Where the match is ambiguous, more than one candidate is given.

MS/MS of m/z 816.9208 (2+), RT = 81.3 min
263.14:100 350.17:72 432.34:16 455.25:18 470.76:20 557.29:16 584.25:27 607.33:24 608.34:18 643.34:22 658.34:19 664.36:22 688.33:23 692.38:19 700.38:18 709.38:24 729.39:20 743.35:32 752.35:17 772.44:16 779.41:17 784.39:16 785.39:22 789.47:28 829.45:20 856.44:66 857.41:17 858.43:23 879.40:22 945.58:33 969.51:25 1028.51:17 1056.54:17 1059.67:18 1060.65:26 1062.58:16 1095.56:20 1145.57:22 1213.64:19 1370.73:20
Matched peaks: 263.14 is y2 | 350.17 is y3 | 856.44 is b8 | 969.51 is b9 | 785.39 is b7 | 1095.56 is b11-H2O | 1056.54 is b10
Candidate: AAIQC[Carbamidomethyl]LQALSGVASPF
Estimated probability: 90%
Theoretical neutral mass: 1631.8341 Da
Error: -4.3 ppm
Matched intensity: 32%
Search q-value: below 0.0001
Neutral mass: 1631.827 Da

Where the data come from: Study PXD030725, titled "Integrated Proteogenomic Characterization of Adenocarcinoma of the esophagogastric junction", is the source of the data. The analysed material came from Homo sapiens. Conditions of this sample: material: esophagogastric junction tissue. Proteins were proteolysed with trypsin. Spectra from autoflex.